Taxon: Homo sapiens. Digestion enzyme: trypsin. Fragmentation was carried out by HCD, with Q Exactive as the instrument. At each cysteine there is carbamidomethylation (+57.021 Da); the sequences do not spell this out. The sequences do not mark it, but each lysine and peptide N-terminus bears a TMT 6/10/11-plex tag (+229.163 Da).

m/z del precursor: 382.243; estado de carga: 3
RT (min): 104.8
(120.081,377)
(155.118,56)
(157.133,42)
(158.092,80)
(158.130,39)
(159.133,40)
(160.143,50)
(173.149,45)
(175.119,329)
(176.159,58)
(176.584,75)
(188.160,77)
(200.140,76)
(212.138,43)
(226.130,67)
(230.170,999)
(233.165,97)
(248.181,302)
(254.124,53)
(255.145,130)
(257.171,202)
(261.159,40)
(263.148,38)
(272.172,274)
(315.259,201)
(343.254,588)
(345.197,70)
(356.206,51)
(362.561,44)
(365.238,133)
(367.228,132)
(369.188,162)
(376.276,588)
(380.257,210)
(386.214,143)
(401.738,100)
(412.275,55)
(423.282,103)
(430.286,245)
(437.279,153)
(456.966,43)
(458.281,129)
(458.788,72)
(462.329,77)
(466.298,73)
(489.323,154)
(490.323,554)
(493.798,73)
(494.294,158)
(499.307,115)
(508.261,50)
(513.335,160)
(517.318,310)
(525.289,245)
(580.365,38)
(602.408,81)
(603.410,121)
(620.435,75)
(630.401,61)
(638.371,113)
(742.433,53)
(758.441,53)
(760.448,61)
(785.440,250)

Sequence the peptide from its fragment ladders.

Neutral precursor mass: 1143.707 Da, from m/z 382.243 at charge 3+.

With water plus a proton (19.018) as the starting point, the y ladder from the C-terminus reads:
y1 175.119: +156.101 = R
y2 272.172: +97.053 = P
y3 386.214: +114.042 = N
Remaining mass between the last y ion and MH+: 758.50 = an unresolved gap

Start at 1.007 (a proton) and follow the b series from the N-terminus:
b1 343.254: +342.247 = L/I with the terminal +229.16
b2 490.323: +147.069 = F
b3 603.410: +113.087 = L/I

Given the precursor mass, the b ion at 603.410 and the y ion at 386.214 break bonds that are 156.10 apart: R

The matching peptide is IFIRNPR; 1143.708 Da is its calculated mass. The steps do not tell L from I, so the letters chosen there are not shown by the ladders.

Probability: 99%
Fragment annotation: imm(F) 120.081 | y1-NH3+ 158.092 | y1+ 175.119 | tag ion 230.170 | internal FI-CO 233.165 | y2-NH3+ 255.145 | internal FI 261.159 | y4-NH3++ 263.148 | y2+ 272.172 | a1+ 315.259 | b1+ 343.254 | y3-NH3+ 369.188 | b4++ 380.257 | y3+ 386.214 | y6++ 401.738 | b5++ 437.279 | a2+ 462.329 | b2+ 490.323 | y4-NH3+ 525.289 | b3+ 603.410 | y5-NH3+ 638.371 | y6-NH3+ 785.440